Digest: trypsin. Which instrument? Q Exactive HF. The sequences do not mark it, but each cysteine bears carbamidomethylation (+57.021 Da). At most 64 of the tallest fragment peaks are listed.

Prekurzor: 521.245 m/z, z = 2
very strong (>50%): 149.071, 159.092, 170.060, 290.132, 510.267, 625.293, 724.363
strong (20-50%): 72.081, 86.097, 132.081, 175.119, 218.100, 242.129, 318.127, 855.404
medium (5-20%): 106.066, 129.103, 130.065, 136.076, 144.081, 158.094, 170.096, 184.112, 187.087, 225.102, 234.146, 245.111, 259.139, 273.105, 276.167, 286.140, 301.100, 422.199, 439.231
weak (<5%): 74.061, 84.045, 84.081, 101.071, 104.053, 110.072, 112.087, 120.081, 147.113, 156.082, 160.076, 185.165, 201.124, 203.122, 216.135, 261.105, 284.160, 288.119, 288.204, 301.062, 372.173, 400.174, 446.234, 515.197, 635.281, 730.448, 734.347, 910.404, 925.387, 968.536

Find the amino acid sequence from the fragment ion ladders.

Precursor (2+) at m/z 521.245: neutral mass 1040.475 Da.

The y series goes from the C-terminus, and its starting value is water plus a proton (19.018):
y1 175.119: +156.101 = R
y2 276.167: +101.048 = T
y3 439.231: +163.064 = Y
y4 510.267: +71.036 = A
y5 625.293: +115.026 = D
y6 724.363: +99.070 = V
y7 855.404: +131.041 = M
Gap from the last y ion to MH+: 186.08 = W

The match is the peptide WMVDAYTR. Its calculated mass is 1040.475 Da.

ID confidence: 99%
Marked peaks: {"imm. V": 72.081, "imm. T": 74.061, "imm. M": 104.053, "imm. R-NH3": 112.087, "imm. Y": 136.076, "y1-NH3": 158.094, "imm. W": 159.092, "y1": 175.119, "y2-NH3": 259.139, "y2": 276.167, "internal VDA": 286.140, "a2": 290.132, "b2": 318.127, "y3-NH3": 422.199, "y3": 439.231, "y4": 510.267, "y5": 625.293, "y6": 724.363, "y7": 855.404}